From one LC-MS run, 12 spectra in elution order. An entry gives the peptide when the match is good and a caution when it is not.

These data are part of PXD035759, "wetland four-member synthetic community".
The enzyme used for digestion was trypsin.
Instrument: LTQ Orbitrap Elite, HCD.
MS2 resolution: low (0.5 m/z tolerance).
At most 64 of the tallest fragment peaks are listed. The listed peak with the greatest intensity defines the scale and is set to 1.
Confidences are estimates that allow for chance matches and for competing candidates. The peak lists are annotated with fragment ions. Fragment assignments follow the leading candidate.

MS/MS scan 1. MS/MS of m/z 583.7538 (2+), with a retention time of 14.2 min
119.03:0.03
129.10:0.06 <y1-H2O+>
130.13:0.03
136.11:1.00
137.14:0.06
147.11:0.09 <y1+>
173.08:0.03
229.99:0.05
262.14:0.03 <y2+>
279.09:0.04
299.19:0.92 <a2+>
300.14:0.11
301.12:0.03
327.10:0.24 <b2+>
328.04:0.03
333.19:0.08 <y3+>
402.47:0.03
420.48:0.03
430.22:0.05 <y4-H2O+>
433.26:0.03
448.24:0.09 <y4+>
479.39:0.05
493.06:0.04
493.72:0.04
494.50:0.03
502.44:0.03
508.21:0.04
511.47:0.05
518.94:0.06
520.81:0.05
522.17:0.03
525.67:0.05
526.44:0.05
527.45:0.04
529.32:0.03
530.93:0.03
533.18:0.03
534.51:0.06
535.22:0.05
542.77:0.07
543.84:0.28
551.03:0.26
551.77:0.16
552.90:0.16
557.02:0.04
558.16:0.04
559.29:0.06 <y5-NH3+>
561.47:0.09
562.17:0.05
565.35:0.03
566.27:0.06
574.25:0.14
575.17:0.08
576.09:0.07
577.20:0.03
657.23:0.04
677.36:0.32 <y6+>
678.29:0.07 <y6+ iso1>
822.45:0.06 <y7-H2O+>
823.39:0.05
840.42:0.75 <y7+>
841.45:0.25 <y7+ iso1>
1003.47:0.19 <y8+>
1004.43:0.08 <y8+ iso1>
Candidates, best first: {"YYYTQDADK": "confident, 99%"}
Theoretical neutral mass: 1165.4928 Da
Error: +0.2 ppm
Order not shown by the fragments: T4-Q5

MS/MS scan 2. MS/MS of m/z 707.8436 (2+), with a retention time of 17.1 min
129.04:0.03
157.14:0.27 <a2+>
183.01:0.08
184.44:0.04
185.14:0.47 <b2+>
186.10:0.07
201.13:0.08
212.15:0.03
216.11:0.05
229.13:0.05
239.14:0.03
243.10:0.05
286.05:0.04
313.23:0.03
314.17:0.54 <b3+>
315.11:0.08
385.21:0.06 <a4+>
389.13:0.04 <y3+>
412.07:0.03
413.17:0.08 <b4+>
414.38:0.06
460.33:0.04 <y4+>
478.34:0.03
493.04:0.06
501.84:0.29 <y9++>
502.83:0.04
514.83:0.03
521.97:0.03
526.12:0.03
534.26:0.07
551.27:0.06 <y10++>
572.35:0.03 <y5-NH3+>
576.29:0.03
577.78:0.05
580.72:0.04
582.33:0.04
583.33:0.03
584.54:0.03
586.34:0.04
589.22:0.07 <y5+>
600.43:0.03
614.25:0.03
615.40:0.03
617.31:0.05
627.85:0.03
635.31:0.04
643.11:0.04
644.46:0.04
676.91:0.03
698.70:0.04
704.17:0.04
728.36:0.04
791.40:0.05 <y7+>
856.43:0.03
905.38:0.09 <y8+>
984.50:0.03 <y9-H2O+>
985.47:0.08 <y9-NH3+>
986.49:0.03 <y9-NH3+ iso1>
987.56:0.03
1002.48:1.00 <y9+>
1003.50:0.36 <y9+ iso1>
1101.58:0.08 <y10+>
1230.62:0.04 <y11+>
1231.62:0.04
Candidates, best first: {"ALEVPNSDEANQK": "confident, 99%"}
Theoretical neutral mass: 1413.6736 Da
Error: -0.7 ppm
Order not shown by the fragments: A1-L2, S7-D8, N11-K13

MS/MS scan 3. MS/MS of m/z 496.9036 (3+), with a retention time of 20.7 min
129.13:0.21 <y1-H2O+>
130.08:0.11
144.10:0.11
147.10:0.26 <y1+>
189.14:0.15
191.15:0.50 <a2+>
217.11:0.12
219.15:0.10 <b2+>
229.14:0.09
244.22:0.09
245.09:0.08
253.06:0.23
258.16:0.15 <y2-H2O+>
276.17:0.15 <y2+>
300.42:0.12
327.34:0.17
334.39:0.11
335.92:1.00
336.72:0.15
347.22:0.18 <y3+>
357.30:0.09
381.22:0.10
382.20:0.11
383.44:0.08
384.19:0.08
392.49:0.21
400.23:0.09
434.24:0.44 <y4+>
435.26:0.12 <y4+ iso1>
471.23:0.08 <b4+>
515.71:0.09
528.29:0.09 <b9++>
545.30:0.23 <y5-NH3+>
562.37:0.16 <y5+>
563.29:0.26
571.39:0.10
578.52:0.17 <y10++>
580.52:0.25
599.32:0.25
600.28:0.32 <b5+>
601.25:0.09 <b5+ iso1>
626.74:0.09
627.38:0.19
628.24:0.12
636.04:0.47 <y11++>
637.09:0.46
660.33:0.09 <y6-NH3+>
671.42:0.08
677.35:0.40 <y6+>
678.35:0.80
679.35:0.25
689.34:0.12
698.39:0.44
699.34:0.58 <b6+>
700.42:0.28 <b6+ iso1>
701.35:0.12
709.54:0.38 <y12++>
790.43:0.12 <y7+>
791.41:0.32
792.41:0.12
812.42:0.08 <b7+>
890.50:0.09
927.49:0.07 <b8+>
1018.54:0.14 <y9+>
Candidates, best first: {"AFDHQ[+0.9840]VLDQSAEK": "likely, 75%", "AFDHQVLDQ[+0.9840]SAEK": "unlikely, 20%"}
Positional isomers that this scan does not fully resolve.

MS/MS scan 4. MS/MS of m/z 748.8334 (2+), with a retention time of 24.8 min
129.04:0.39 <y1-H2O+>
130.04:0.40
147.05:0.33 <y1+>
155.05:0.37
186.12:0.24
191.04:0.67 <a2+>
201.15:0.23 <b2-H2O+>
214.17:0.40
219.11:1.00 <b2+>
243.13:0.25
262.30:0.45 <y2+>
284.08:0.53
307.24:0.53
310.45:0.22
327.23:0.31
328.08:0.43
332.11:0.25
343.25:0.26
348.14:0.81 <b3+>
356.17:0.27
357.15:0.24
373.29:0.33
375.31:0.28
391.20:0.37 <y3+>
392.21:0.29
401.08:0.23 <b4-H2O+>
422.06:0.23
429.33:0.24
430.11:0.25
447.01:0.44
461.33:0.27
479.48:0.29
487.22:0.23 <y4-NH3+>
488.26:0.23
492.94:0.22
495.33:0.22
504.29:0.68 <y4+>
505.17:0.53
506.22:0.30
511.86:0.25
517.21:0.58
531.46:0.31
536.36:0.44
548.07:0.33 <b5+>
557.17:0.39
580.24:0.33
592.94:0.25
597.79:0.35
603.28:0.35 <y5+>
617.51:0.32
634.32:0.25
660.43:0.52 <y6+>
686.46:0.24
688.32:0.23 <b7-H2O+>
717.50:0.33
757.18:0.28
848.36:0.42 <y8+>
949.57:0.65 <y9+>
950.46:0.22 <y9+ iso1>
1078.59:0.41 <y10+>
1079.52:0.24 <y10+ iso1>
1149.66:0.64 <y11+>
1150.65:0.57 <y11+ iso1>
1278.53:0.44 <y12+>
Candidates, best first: {"M[+15.9949]AQ[+0.9840]AETGMGVIEDK": "confident, 99%"}
Theoretical neutral mass: 1495.6534 Da
Error: -0.8 ppm
Order not shown by the fragments: M1-A2, G7-M8

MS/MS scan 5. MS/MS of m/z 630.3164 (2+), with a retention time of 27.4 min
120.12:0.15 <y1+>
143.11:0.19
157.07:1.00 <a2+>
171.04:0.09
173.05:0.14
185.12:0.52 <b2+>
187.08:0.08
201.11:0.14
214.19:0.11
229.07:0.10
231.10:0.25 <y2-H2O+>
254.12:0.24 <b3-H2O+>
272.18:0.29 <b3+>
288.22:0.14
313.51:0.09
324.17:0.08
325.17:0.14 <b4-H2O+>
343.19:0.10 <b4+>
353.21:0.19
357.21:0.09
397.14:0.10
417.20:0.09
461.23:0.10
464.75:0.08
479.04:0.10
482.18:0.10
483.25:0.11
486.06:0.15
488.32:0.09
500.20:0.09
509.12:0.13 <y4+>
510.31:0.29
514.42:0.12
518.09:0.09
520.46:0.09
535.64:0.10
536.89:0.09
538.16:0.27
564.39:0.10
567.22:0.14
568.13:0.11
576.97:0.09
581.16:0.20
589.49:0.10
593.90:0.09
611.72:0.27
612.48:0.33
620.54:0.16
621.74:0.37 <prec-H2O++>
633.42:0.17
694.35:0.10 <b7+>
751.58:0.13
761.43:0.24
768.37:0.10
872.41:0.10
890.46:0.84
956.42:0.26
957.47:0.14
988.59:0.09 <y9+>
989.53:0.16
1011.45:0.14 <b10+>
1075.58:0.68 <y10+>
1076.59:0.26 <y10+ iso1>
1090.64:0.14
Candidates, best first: {"AISATHIGPYET": "confident, 99%"}
Theoretical neutral mass: 1258.6194 Da
Error: -0.9 ppm
Order not shown by the fragments: A1-I2, T5-I7, P9-Y10

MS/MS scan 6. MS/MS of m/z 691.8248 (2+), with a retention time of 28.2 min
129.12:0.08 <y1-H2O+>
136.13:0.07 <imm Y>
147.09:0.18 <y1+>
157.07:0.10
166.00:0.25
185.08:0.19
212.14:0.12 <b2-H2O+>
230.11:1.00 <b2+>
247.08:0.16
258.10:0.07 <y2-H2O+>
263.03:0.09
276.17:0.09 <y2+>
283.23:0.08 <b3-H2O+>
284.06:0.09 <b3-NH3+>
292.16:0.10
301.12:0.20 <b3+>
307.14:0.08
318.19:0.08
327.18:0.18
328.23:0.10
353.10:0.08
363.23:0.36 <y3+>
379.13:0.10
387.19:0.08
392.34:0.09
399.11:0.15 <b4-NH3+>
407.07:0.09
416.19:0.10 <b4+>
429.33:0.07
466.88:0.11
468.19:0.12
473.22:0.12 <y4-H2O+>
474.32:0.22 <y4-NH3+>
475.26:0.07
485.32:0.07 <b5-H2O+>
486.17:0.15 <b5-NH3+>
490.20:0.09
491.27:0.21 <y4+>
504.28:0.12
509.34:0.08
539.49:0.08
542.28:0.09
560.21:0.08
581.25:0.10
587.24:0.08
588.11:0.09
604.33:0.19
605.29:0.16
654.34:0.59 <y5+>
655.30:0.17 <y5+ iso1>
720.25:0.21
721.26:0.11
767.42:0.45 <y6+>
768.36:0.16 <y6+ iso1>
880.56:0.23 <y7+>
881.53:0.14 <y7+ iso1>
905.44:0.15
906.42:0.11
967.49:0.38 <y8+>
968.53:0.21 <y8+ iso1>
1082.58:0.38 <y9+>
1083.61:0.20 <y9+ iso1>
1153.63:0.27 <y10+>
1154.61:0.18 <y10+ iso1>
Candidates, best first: {"NN[+0.9840]ADSLIYQSEK": "probable, 85%", "N[+0.9840]NADSLIYQSEK": "unlikely, 10%"}
Positional isomers that this scan does not fully resolve.
Theoretical neutral mass: 1381.6361 Da
Error: -0.8 ppm
Order not shown by the fragments: N1-N2

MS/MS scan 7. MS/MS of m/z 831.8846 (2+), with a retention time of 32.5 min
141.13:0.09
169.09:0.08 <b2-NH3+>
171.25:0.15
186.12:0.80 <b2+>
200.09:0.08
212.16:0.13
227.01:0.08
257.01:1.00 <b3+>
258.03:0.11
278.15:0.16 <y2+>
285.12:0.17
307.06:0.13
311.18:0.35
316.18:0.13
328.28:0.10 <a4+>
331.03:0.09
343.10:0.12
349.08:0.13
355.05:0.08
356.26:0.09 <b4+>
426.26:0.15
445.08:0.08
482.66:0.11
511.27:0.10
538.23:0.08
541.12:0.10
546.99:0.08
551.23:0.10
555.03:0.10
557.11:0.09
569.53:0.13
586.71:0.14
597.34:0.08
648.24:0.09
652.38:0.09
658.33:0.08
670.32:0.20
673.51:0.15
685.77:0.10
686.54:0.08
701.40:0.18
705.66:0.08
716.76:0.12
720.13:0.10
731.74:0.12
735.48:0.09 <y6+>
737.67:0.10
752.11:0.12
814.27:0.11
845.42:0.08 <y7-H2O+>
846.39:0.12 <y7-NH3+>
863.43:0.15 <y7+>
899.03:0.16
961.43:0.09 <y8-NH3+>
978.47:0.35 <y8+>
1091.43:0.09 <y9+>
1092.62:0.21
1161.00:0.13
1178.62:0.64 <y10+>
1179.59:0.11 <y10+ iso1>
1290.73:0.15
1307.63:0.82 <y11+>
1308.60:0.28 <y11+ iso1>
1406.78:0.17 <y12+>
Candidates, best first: {"ANAVESLN[+0.9840]QDNLDMK": "probable, 95%"}
Theoretical neutral mass: 1661.7567 Da
Error: -1.2 ppm
Order not shown by the fragments: A1-N2, D10-D13, M14-K15

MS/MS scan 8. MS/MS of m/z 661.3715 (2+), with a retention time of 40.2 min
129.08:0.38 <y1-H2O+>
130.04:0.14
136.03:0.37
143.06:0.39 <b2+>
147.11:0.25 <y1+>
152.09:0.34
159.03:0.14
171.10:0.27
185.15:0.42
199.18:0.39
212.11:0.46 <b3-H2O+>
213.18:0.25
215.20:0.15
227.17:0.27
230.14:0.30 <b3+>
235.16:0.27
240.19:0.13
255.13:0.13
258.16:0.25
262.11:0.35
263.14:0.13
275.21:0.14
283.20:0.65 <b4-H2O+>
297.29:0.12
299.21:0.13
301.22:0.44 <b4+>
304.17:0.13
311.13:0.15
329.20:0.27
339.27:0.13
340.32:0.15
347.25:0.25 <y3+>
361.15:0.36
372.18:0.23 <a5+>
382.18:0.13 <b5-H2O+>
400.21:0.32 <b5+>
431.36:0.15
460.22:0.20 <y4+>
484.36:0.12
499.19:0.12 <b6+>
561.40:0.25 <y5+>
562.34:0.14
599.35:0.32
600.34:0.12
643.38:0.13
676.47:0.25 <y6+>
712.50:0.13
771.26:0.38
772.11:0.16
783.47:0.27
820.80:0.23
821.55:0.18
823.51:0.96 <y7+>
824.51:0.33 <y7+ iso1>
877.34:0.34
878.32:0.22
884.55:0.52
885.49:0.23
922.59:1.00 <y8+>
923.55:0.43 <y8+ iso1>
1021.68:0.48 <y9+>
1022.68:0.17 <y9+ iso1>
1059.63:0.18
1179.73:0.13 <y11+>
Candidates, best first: {"AASAVVFDTLTVK": "confident, 99%"}
Theoretical neutral mass: 1320.7289 Da
Error: -0.4 ppm
Order not shown by the fragments: T11-V12

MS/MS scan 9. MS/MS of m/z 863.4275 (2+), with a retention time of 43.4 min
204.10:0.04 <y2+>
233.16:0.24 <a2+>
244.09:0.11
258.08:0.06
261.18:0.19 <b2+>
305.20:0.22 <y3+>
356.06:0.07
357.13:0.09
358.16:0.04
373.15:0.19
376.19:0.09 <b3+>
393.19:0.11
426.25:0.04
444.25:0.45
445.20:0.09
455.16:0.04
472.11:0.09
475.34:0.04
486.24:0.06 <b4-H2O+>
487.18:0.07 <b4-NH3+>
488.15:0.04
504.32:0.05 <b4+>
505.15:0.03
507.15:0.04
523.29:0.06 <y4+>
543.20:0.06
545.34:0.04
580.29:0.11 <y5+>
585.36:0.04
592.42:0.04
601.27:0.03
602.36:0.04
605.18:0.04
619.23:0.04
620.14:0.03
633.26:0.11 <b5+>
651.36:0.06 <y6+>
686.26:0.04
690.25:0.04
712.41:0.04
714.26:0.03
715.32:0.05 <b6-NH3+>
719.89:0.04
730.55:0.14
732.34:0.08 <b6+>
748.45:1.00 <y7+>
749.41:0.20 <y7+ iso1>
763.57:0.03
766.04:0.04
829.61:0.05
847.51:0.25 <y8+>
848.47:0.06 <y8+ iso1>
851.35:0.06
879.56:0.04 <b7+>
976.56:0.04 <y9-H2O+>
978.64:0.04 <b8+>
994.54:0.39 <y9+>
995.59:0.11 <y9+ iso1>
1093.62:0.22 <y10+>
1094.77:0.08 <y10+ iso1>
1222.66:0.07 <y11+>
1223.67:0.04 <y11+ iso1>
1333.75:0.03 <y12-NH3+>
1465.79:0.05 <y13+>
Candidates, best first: {"FLDQEVFVPAGW[+31.9898]TGK": "probable, 90%"}
Theoretical neutral mass: 1724.8410 Da
Error: -0.3 ppm
Order not shown by the fragments: F1-L2, G14-K15

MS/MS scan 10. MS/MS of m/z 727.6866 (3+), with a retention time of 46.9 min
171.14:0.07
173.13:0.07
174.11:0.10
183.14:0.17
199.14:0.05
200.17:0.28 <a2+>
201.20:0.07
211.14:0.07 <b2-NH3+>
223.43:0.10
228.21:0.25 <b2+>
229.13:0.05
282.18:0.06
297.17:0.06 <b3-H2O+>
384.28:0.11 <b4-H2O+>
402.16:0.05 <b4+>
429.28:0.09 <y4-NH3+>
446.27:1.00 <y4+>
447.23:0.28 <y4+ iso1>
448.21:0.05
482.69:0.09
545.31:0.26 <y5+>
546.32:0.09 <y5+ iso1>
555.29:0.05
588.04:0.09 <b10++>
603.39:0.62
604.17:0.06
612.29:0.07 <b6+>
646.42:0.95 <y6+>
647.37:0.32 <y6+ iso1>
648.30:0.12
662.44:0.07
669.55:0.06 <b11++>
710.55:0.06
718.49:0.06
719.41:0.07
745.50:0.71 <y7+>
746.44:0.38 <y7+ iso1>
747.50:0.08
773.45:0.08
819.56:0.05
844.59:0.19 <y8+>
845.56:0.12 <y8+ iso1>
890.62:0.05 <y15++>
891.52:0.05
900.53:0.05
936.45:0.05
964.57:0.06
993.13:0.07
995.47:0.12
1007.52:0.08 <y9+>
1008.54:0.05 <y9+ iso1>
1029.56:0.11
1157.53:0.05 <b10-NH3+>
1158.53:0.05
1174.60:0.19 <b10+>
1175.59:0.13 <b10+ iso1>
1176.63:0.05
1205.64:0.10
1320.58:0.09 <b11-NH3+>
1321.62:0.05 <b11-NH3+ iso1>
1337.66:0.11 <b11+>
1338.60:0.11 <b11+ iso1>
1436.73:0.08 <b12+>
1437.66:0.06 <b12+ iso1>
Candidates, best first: {"NLSSPIDNDW[+31.9898]YVVTVPSSR": "likely, 80%"}

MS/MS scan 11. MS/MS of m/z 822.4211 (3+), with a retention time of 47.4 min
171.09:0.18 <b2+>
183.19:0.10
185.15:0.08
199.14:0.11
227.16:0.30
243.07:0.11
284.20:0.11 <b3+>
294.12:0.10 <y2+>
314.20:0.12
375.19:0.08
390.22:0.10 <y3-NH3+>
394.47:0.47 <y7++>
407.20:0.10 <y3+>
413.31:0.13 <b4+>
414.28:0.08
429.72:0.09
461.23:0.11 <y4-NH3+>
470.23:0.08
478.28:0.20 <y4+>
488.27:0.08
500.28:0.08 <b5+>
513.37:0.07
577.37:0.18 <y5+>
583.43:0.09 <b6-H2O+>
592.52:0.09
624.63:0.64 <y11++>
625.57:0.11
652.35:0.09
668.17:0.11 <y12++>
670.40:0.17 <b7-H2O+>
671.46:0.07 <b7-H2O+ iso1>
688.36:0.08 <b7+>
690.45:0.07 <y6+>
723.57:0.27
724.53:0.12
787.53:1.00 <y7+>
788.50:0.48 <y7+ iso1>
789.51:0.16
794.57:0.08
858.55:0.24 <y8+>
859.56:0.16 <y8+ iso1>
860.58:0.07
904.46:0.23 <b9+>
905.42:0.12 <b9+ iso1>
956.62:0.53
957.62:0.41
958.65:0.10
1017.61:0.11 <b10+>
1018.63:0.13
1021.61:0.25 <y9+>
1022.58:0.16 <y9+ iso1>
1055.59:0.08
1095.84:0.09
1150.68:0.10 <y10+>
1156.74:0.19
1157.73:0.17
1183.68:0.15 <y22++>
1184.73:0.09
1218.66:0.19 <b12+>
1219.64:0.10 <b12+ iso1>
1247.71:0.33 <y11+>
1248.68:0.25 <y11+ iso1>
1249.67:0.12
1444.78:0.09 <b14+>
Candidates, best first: {"VALESTSTDINSPEYAPIVALM[+15.9949]K": "confident, 99%"}
Theoretical neutral mass: 2464.2407 Da
Error: +0.3 ppm
Order not shown by the fragments: T6-S7, T8-D9, M22-K23

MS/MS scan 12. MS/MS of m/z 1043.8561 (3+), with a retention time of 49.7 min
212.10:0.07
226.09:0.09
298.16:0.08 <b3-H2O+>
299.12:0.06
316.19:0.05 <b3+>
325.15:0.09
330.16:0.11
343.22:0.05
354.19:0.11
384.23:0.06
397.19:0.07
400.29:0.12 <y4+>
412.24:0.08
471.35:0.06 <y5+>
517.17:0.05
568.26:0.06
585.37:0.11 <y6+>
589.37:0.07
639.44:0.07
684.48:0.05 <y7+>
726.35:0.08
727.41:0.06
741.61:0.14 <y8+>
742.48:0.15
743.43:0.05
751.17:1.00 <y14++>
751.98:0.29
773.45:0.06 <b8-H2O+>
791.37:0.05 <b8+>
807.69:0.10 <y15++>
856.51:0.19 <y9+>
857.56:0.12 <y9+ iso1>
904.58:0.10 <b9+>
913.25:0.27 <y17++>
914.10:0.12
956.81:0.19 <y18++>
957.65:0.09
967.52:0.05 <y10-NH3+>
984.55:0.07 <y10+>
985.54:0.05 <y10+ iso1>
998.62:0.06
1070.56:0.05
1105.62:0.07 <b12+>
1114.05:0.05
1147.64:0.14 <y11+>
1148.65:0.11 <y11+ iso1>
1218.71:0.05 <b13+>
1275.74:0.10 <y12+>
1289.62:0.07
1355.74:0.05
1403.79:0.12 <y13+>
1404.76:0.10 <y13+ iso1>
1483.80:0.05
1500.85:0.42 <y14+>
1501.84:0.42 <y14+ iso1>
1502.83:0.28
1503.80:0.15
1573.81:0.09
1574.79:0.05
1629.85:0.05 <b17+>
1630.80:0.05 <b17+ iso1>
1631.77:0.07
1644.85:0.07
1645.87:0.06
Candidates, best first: {"DLSVSGTMLSGGISPNIPQQYQN[+0.9840]GVNAGPVK": "probable, 95%"}
Theoretical neutral mass: 3128.5448 Da
Error: +0.5 ppm
Order not shown by the fragments: D1-S3, V4-M8, S10-G12, P15-N16, G28-K31